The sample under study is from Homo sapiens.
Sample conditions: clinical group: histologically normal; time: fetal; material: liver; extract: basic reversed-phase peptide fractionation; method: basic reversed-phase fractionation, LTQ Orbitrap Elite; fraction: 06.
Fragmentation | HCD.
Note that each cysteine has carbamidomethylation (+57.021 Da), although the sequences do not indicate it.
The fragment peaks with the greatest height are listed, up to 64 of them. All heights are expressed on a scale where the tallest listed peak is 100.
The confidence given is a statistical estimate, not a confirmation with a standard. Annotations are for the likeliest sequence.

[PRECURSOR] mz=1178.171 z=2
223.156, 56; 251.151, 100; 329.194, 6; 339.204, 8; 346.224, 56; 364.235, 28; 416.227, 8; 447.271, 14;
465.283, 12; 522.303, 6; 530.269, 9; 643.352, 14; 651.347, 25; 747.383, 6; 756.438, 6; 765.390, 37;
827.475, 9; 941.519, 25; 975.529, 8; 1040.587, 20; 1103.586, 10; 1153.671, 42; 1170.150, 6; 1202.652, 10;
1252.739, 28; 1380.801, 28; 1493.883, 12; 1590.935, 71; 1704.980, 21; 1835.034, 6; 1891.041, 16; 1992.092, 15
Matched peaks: 223.16 = a2, 251.15 = b2, 329.19 = y3, 339.20 = internal PLQ, 346.22 = b3-H2O, 364.24 = b3, 416.23 = y4, 447.27 = b4-H2O, 465.28 = b4, 522.30 = b5, 530.27 = y5, 643.35 = y6, 651.35 = b6, 747.38 = b7-H2O, 756.44 = y7, 765.39 = b7, 827.48 = y8, 941.52 = y9, 975.53 = b9, 1040.59 = y10, 1103.59 = b10, 1153.67 = y11, 1202.65 = b11, 1252.74 = y12, 1380.80 = y13, 1493.88 = y14, 1590.94 = y15, 1704.98 = y16, 1891.04 = y18, 1992.09 = y19
Likeliest peptide: HLLTGENPLQVLVNAIINSGPR
Match confidence: 90%
PTMs: none; Formula: C104H175N31O31; Intensity explained: 98%; Cleavages seen: 18 of 21; From protein: Small ribosomal subunit protein uS7 (RPS5, P46782); Residues: 101-122; Order not shown by the fragments: H1-L2, G20-R22